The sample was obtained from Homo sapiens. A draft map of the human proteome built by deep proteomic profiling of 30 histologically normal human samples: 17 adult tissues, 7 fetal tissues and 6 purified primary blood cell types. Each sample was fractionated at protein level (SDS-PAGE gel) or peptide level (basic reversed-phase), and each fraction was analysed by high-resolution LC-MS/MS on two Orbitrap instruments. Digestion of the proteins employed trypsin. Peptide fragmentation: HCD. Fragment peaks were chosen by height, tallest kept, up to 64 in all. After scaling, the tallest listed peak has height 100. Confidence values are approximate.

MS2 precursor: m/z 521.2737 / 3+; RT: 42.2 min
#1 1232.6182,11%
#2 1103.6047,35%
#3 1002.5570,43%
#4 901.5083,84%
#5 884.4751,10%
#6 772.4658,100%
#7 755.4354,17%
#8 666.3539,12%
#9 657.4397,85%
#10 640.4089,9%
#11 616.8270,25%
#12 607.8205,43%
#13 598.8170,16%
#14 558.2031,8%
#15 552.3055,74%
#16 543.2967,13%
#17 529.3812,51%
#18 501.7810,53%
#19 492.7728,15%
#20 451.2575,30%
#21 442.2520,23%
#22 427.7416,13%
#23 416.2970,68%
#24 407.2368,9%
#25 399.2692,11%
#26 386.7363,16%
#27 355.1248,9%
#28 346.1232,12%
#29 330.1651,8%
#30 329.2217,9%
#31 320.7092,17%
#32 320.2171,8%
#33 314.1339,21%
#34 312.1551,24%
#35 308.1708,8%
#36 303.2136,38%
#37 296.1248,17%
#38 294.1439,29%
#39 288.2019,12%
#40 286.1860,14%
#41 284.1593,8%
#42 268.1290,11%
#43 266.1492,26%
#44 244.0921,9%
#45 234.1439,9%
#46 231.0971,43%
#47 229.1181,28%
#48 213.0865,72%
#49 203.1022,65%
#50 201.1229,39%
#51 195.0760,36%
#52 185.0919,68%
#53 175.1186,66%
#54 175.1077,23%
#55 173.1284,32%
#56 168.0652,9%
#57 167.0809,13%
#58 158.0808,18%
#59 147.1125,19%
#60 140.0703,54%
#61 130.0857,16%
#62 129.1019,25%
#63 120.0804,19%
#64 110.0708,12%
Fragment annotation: 175.12 = y1 +R, 303.21 = y2 +K, 416.30 = y3 +L, 529.38 = y4 +I, 657.44 = y5 +Q, 329.22 = y5^2, 772.47 = y6 +D, 386.74 = y6^2, 901.51 = y7 +E, 451.26 = y7^2, 1002.56 = y8 +T, 501.78 = y8^2, 1103.60 = y9 +T, 552.31 = y9^2, 616.83 = y10^2 +Q(deam), 666.35 = y11^2 +V, 231.10 = b2 +ET, 330.17 = b3 +V, 286.19 = y2-17, 399.27 = y3-17, 640.41 = y5-17, 320.71 = y5-17^2, 755.44 = y6-17, 884.48 = y7-17, 442.25 = y7-18^2, 492.77 = y8-18^2, 543.30 = y9-18^2, 607.82 = y10-18^2, 213.09 = b2-18, 312.16 = b3-18, 203.10 = a2, 173.13 = internal TV-28, 201.12 = internal TV, 229.12 = internal VQ(deam), 244.09 = internal DQ, 346.12 = internal TED
Peptide matches:
  ETVQ(deam)TTEDQILKR | confident
Molecular formula: C65H112N18O26 | Calculated mass: 1560.7995 Da | Mass error: -0.2 ppm | Matched intensity: 71% | Source protein: Vinculin (VCL, P18206) | Protein positions: 60-72 | Taxon: Homo sapiens | Measured neutral mass: 1560.799 Da | Order not shown by the fragments: E1-T2